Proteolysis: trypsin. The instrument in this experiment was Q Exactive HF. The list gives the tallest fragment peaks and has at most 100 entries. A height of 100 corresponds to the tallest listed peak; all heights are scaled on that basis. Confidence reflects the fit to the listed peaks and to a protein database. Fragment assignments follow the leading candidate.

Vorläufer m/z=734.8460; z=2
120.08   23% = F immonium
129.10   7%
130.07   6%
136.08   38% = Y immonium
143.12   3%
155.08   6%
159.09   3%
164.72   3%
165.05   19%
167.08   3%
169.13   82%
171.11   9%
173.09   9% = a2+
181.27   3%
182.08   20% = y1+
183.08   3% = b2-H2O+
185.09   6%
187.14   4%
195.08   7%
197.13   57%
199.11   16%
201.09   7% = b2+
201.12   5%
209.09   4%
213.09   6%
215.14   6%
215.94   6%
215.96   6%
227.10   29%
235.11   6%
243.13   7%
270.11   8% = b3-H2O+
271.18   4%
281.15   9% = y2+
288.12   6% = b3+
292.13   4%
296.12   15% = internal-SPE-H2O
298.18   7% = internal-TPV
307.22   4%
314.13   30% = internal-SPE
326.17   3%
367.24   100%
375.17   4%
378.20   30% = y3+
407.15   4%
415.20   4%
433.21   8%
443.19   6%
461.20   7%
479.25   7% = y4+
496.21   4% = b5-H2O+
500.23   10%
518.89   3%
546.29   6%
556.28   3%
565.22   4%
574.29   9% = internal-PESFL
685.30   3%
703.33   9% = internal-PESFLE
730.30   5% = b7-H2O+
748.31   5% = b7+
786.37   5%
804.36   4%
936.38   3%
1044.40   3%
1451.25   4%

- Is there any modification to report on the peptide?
  Modifications to report: none.

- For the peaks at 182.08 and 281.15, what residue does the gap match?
  Subtraction gives 99.07, which matches the residue mass of valine (V) (99.07).

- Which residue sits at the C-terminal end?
  Y, tyrosine.

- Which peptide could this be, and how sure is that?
    EASPESFLETPVY (secure)

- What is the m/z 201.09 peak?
  Peak at m/z 201.09, assigned b2+: the first 2 residues (EA), charge 1+.

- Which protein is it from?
  Laccase abr2 (abr2, E9RBR0, Aspergillus fumigatus), residues 513 to 525.

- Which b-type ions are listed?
  b2, b3 and b7.

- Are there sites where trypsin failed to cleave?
  It has none.